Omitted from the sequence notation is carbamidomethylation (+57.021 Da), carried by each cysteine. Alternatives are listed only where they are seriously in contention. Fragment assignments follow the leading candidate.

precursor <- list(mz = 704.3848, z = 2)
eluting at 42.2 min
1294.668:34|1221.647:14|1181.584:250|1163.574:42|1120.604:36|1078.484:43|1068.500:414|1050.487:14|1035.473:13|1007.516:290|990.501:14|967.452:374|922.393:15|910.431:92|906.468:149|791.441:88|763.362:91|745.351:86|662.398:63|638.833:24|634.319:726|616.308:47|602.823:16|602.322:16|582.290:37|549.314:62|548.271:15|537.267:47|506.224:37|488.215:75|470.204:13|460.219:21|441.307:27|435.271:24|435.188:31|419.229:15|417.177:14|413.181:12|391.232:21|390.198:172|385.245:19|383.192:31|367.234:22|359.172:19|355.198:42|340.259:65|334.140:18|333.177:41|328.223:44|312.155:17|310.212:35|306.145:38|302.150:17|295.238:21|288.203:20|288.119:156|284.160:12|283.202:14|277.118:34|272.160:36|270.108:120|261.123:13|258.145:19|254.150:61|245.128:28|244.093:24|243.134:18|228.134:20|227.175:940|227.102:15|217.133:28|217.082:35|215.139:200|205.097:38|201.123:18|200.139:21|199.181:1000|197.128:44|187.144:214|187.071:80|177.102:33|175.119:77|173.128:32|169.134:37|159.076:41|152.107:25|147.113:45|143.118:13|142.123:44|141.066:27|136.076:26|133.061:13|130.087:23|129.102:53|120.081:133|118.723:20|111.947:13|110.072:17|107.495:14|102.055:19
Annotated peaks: 147.113 = y1 +K; 333.177 = y3 +GE; 390.198 = y4 +G; 537.267 = y5 +F; 634.319 = y6 +P; 763.362 = y7 +E; 910.431 = y8 +F; 967.452 = y9 +G; 1068.500 = y10 +T; 1181.584 = y11 +L; 1294.668 = y12 +L; 227.175 = b2 +IL; 340.259 = b3 +L; 441.307 = b4 +T; 129.102 = y1-H2O; 130.087 = y1-NH3; 258.145 = y2-H2O; 616.308 = y6-H2O; 745.351 = y7-H2O; 1050.487 = y10-H2O; 1163.574 = y11-H2O; 582.290 = y11-H2O++; 638.833 = y12-H2O++; 199.181 = a2; 141.066 = internal-TG-H2O; 159.076 = internal-TG; 177.102 = internal-GF-CO; 187.144 = internal-LT-CO; 197.128 = internal-LT-H2O; 205.097 = internal-GF; 215.139 = internal-LT; 217.133 = internal-PF-CO; 227.102 = internal-EP; 244.093 = internal-GGE; 245.128 = internal-PF; 254.150 = internal-LTG-H2O; 272.160 = internal-LTG; 277.118 = internal-FE; 302.150 = internal-PFG; 306.145 = internal-TGF; 310.212 = internal-LLT-H2O; 328.223 = internal-LLT; 334.140 = internal-GFE; 359.172 = internal-PFGG; 385.245 = internal-LLTG; 419.229 = internal-LTGF; 435.188 = internal-TGFE; 488.215 = internal-PFGGE; 102.055 = imm E; 120.081 = imm F
Hits:
1. ILLTGFEPFGGEK (prob. 90%)
Error: +7.4 ppm
Explained intensity: 75%
Bond coverage: 11 of 12
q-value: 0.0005
Precursor neutral mass: 1406.755 Da
Residues the ladder does not order: G11-E12
Probably co-isolated: ADTLTDEINFLR/2 at m/z 704.36, with 175.119 = y1; 187.071 = b2; 288.119 = b3; 288.203 = y2; 435.271 = y3; 549.314 = y4; 662.398 = y5; 791.441 = y6; 906.468 = y7; 1007.516 = y8; 1120.604 = y9; 1221.647 = y10

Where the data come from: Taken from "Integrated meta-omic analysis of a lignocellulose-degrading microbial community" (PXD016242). Conditions of this sample: organism: SEM1b microbial consortium (Ruminiclostridium thermocellum, Coprothermobacter proteolyticus, Methanothermobacter thermautotrophicus and others); material: cells from culture; medium: spruce cellulose medium; time: 13 h. Digested with trypsin. Fragmentation by HCD; spectra measured on Q Exactive.